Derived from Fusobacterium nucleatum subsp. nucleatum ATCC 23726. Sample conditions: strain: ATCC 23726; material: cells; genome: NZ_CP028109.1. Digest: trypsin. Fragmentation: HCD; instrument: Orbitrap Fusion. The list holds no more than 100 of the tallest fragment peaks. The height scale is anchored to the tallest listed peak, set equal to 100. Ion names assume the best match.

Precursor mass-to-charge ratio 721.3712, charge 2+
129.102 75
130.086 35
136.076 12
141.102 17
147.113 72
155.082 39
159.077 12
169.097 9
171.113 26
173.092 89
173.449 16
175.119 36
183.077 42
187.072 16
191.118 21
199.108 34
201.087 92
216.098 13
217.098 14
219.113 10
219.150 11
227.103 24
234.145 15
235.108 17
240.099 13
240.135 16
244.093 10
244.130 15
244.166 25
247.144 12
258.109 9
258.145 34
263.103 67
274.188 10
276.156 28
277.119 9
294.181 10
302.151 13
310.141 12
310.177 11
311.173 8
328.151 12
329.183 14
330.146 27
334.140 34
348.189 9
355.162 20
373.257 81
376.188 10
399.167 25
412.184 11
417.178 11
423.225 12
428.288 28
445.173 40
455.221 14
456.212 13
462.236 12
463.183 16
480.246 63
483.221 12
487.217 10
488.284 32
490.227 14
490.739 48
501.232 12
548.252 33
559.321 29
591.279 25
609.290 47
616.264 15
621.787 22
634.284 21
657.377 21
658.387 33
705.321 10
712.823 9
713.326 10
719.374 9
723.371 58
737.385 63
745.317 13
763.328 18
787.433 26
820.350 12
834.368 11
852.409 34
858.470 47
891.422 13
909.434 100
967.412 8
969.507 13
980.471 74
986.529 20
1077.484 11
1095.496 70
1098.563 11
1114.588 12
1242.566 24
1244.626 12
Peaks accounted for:
| m/z | ion |
|---|---|
| 175.119 | y1 +R |
| 274.188 | y2 +V |
| 373.257 | y3 +V |
| 488.284 | y4 +N[+0.9840] |
| 559.321 | y5 +A |
| 658.387 | y6 +V |
| 787.433 | y7 +E |
| 858.470 | y8 +A |
| 986.529 | y9 +Q |
| 1114.588 | y10 +Q |
| 199.108 | b2 +TP |
| 328.151 | b3 +E |
| 456.212 | b4 +Q |
| 969.507 | y9-NH3 |
| 310.141 | b3-H2O |
| 171.113 | a2 |
Putative peptide: TPEQQAEVAN[+0.9840]VVR, 99%
Formula: C60H100N18O23
Backbone bonds with an ion: 11 of 12
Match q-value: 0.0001
Protein's organism: Fusobacterium nucleatum
Measured neutral mass: 1440.728 Da